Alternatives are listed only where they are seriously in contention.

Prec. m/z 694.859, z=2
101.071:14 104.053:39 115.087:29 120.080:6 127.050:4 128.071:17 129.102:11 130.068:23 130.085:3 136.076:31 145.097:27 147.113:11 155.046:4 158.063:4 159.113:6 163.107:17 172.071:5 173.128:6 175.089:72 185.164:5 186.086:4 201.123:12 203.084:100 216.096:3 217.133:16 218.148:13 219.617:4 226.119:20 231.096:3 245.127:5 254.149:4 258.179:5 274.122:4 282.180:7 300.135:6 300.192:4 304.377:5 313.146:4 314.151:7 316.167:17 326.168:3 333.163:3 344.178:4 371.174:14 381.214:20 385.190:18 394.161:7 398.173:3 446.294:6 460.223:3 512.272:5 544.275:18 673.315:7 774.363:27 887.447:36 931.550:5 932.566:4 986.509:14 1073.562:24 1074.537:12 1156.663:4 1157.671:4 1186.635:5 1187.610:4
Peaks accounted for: 147.113 = y1, 218.148 = y2, 381.214 = y3, 544.275 = y4, 673.315 = y5, 774.363 = y6, 887.447 = y7, 986.509 = y8, 1073.562 = y9, 1186.635 = y10, 203.084 = b2, 316.167 = b3, 129.102 = y1-H2O, 130.085 = y1-NH3, 201.123 = y2-NH3, 385.190 = b4-H2O, 175.089 = a2, 231.096 = internal-TE, 282.180 = internal-LSV-H2O, 300.192 = internal-LSV, 326.168 = internal-LTE-H2O, 344.178 = internal-LTE, 394.161 = internal-TEY, 398.173 = internal-YYA, 104.053 = M immonium, 136.076 = Y immonium
Candidate sequences: {"MALSVLTEYYAK": 0.99}
Modifications: none
Explained intensity: 61%
Bonds covered: 10 of 11
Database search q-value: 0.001
Order not shown by the fragments: M1-A2

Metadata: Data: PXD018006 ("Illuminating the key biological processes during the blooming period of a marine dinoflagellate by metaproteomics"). Taxonomy: Prorocentrum donghaiense. Experimental condition: material: cells (field phytoplankton); setting: coastal sea, dinoflagellate bloom area; extract: tryptic peptides, high-pH reversed-phase fraction. The digest was prepared with trypsin. Peptides were fragmented with HCD and the spectra were recorded on Q Exactive HF.